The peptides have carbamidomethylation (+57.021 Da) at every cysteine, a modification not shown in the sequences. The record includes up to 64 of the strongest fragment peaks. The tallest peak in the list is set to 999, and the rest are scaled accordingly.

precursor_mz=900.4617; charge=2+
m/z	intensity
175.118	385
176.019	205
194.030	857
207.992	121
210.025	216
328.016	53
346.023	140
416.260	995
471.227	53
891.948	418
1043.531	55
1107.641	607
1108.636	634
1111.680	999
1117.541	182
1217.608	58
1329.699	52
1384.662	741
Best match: ARNELVNACIQDLQR
Assignment confidence: strong
Calculated mass: 1798.9108 Da | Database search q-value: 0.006 | From protein: Lipoprotein (PP_5710, A0A140FWR3) | Position in protein: 112-126 | Organism: Pseudomonas putida | Measured neutral mass: 1798.909 Da
Peak annotations:
y1	175.118
y3	416.260
b4	471.227
precursor-NH3++	891.948
y9	1117.541
y11	1329.699
b12	1384.662

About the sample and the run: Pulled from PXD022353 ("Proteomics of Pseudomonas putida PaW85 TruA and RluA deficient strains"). Species of origin: Pseudomonas putida KT2440. Sample details: strain: PaW85 (KT2440 isogenic); material: whole cells; genotype: rluA deletion; medium: M9 glucose + casamino acids; time: mid-log phase. Digestion enzyme: trypsin. Measurements were performed with LTQ Orbitrap XL as the instrument.